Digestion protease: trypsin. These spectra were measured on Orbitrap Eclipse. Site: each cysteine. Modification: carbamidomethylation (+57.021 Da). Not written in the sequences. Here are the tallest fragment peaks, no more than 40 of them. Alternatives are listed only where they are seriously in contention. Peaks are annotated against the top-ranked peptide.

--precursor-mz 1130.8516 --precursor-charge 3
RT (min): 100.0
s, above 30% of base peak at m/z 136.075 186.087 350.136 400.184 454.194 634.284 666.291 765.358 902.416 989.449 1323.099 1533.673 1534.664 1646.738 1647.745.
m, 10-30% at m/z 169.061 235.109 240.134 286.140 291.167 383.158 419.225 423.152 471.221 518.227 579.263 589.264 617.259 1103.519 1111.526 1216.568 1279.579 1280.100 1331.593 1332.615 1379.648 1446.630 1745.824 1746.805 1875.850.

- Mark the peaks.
  Y immonium at 136.075 | b_2-NH3 at 169.061 | b_2 at 186.087 | int AY at 235.109 | int VDA at 286.140 | y_3 at 291.167 | int DAY at 350.136 | b_4-NH3 at 383.158 | b_4 at 400.184 | y_5 at 419.225 | int SGYD at 423.152 | b_5-NH3 at 454.194 | b_5 at 471.221 | y_6 at 579.263 | b_6-NH3 at 617.259 | b_6 at 634.284 | y_7 at 666.291 | y_8 at 765.358 | y_9 at 902.416 | y_10 at 989.449 | y_21++ at 1111.526 | y_12 at 1216.568 | y_13 at 1331.593 | y_14 at 1446.630 | y_15 at 1533.673 | y_15 isotope at 1534.664 | y_16 at 1646.738 | y_16 isotope at 1647.745 | y_17 at 1745.824

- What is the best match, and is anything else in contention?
  ANVDAYISGYDFSLEVISDDNISHVSCGAGSK
ID confidence: 99%

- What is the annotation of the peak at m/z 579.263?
  The ion at m/z 579.263 is y_6, corresponding to the last 6 residues (CGAGSK), charge 1+.

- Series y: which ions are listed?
  y3, y5, y6, y7, y8, y9, y10, y12, y13, y14, y15, y16, y17 and y21.